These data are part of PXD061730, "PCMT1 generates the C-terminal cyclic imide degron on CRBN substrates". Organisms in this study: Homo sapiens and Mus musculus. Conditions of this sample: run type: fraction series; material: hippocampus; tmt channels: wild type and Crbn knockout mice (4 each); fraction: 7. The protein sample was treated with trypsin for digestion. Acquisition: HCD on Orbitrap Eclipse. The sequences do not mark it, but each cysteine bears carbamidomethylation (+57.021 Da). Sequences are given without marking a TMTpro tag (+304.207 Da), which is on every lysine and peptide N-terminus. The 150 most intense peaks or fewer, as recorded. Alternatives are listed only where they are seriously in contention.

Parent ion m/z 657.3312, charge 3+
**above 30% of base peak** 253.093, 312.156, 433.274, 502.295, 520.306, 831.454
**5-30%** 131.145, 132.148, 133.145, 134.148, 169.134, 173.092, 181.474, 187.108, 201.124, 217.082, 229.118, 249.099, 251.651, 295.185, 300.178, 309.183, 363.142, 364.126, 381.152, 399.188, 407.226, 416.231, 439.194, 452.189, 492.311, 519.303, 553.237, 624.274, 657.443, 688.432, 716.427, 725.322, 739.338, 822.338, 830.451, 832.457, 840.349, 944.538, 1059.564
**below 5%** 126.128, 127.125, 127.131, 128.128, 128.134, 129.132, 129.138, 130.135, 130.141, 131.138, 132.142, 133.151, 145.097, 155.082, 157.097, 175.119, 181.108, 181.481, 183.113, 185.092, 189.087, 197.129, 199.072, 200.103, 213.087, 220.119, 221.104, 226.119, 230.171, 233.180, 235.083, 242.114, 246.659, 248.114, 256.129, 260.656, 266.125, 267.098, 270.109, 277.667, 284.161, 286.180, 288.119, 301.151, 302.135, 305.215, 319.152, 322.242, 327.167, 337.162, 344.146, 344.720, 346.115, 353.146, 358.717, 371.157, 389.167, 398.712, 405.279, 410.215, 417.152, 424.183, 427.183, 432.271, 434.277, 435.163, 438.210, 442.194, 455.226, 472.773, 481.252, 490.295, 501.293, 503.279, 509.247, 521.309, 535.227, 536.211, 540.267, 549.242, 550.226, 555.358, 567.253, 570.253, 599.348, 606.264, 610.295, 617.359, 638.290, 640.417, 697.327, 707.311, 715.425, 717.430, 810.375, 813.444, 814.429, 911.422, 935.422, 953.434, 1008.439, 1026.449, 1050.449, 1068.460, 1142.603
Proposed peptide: QSPVDIDTATAQHDPA
Conf.: 99%
Modified residues: only the fixed ones; Theoretical neutral mass: 1968.9713 Da; Precursor error: +0.2 ppm; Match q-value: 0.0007; Observed mass: 1968.972 Da; Order not shown by the fragments: P15-A16
Fragment ions:
- 187.11: y2
- 302.14: y3
- 439.19: y4
- 567.25: y5
- 638.29: y6
- 739.34: y7
- 810.38: y8
- 911.42: y9
- 1026.45: y10
- 433.27: b1
- 520.31: b2
- 617.36: b3
- 716.43: b4
- 831.45: b5
- 944.54: b6
- 1059.56: b7
- 549.24: y5-H2O
- 550.23: y5-NH3
- 1008.44: y10-H2O
- 502.30: b2-H2O
- 503.28: b2-NH3
- 599.35: b3-H2O
- 813.44: b5-H2O
- 814.43: b5-NH3
- 1142.60: b8-H2O
- 405.28: a1
- 492.31: a2
- 688.43: a4
- 145.10: TA-CO internal
- 155.08: TA-H2O internal
- 157.10: SP-CO internal
- 169.13: PV-CO internal
- 173.09: TA internal
- 185.09: SP internal
- 189.09: DT-CO internal
- 197.13: PV internal
- 199.07: DT-H2O internal
- 200.10: AQ internal
- 201.12: DI-CO internal
- 213.09: DP internal
- 217.08: DT internal
- 229.12: DI internal
- 253.09: HD internal
- 266.13: QH internal
- 270.11: DTA-H2O internal
- 284.16: SPV internal
- 288.12: DTA internal
- 301.15: TAQ internal
- 312.16: PVD internal
- 337.16: AQH internal
- 344.15: DID internal
- 381.15: QHD internal
- 389.17: DTAT internal
- 399.19: SPVD internal
- 438.21: TAQH internal
- 452.19: AQHD internal
- 540.27: PVDID internal
- 305.22: cleaved tag
- 126.13: reporter
- 127.13: reporter
- 127.13: reporter
- 128.13: reporter
- 128.13: reporter
- 129.13: reporter
- 129.14: reporter
- 130.14: reporter
- 130.14: reporter
- 131.14: reporter
- 131.15: reporter
- 132.14: reporter
- 132.15: reporter
- 133.15: reporter
- 133.15: reporter
- 134.15: reporter
- 434.28: b1 iso1
- 521.31: b2 iso1
- 717.43: b4 iso1
- 832.46: b5 iso1